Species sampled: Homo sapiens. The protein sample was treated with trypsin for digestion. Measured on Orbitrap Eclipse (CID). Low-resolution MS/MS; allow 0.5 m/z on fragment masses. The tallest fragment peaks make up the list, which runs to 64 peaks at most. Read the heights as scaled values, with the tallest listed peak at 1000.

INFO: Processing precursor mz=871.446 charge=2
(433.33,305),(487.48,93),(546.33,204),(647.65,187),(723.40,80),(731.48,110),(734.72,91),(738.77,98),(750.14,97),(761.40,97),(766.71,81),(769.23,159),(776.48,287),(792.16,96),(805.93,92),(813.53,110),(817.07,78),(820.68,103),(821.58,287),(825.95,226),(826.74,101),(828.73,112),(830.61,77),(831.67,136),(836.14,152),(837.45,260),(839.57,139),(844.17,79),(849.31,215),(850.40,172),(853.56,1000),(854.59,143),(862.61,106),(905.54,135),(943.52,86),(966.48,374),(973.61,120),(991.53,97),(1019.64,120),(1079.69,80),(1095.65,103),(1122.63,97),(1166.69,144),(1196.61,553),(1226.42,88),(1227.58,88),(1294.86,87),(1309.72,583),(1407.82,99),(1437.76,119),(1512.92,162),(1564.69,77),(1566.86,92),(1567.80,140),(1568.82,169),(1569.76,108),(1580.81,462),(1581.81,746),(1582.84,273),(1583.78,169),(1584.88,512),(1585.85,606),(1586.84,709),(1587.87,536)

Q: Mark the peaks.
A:
mz,ion
723.40,y5
837.45,y6 +N
966.48,y7 +E
1095.65,y8 +E
1196.61,y9 +T
1309.72,y10 +I
433.33,b1 +[TMTpro]-Q
546.33,b2 +I
776.48,b4 +TE
905.54,b5 +E
1019.64,b6 +N
1166.69,b7 +F
1407.82,b9 +QL
1567.80,b10 +C[Carbamidomethyl]
862.61,p-H2O 2+
1568.82,b10 13C

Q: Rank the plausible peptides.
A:
1) [TMTpro]-QITEENFQLC[Carbamidomethyl]R | confident